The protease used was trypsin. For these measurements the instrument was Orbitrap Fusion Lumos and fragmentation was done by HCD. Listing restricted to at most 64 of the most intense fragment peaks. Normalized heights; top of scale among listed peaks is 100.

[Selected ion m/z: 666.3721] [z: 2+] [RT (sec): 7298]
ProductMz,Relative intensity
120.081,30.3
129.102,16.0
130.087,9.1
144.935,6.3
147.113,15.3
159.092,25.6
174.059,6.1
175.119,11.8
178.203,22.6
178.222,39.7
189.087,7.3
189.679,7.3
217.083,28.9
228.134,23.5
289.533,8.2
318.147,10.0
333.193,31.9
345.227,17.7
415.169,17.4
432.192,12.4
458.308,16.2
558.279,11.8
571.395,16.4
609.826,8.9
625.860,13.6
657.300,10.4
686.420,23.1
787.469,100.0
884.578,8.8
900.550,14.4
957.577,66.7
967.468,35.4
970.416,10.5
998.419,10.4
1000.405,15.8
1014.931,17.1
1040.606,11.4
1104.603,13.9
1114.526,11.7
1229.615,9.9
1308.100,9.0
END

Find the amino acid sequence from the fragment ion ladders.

The precursor ion at m/z 666.3721 carries charge 2+, so its neutral mass is 1330.730 Da.

The y-ion series, read from the C-terminus, with a start of 19.018 (water plus a proton):
y1 175.119: +156.101 = R
y3 345.227: +170.108 = a mass that would fit A + V, or G + L/I
y4 458.308: +113.081 = L/I
y5 571.395: +113.087 = L/I
y6 686.420: +115.025 = D
y7 787.469: +101.049 = T
y8 900.550: +113.081 = L/I
y9 957.577: +57.027 = G
y10 1104.603: +147.026 = M(+15.99)
Subtracting the last y ion from MH+: 227.13 = a mass that would fit A + R, or L/I + N, or Q + V

b series from the N-terminal end, starting value H+ (1.007):
b2 228.134: +227.127 = a mass that would fit A + R, or L/I + N, or Q + V
b4 432.192: +204.058 = a mass that would fit G + M(+15.99)

What the steps support is [gap 227.127]M[+15.9949]GLTDLL[gap 170.108]R; they leave the rest open. Leu and Ile weigh the same, so both are written L.

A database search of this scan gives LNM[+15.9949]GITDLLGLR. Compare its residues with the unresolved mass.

227.127 Da is LN, whose residues add up to 227.127.
170.108 Da is GL, whose residues add up to 170.106.
Its calculated mass is 1330.728 Da, and the precursor gives 1330.730.

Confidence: near certain, 99%
Identified fragments: {"787.47": "y7", "957.58": "y9", "217.08": "TD internal", "228.13": "b2", "686.42": "y6", "345.23": "y3", "415.17": "b4-NH3", "571.40": "y5", "458.31": "y4", "900.55": "y8", "1104.60": "y10", "432.19": "b4", "175.12": "y1", "1040.61": "y10-CH4SO", "318.15": "M[+15.9949]GI internal", "609.83": "y11²⁺", "189.09": "TD-CO internal"}